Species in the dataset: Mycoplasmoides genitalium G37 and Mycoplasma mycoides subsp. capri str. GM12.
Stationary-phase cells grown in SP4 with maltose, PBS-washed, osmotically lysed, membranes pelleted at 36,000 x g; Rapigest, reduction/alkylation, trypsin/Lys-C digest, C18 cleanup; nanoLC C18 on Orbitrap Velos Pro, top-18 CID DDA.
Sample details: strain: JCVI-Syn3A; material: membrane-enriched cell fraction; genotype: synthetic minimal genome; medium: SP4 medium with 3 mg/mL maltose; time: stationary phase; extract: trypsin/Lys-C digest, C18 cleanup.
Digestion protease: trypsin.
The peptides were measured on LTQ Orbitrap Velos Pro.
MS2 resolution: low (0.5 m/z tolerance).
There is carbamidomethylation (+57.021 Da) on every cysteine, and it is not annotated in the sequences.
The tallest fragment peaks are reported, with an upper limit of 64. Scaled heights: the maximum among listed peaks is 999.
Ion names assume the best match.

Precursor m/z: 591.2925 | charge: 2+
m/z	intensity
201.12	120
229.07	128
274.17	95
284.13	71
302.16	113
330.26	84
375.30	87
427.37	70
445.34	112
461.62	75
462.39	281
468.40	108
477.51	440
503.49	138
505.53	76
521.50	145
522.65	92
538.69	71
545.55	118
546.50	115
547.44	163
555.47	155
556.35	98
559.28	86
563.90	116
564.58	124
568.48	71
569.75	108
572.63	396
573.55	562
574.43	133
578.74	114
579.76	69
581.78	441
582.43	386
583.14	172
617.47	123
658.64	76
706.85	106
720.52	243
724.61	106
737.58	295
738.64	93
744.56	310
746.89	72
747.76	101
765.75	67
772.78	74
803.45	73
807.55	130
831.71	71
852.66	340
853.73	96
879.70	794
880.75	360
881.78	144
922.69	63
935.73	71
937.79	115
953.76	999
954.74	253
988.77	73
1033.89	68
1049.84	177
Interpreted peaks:
a(2)+	201.12
b(2)+	229.07
a(3)+	302.16
b(3)+	330.26
y(3)+	375.30
b(4)-H2O+	427.37
b(4)+	445.34
y(4)+	462.39
y(8)++	477.51
parent-H2O++	582.43
b(6)+	720.52
y(6)+	737.58
y(6)+ iso1	738.64
b(7)+	807.55
y(7)+	852.66
y(7)+ iso1	853.73
y(8)-H2O+	935.73
y(8)+	953.76
y(8)+ iso1	954.74
Candidate peptides:
* DITDFQSSIR 0.95
Modifications: none
Elemental formula: C50H80N14O19
Explained intensity: 39%
Bond coverage: 5 of 9
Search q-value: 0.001
Observed mass: 1180.570 Da
Stretches of unproven order: D1-I2, F5-Q6, S8-R10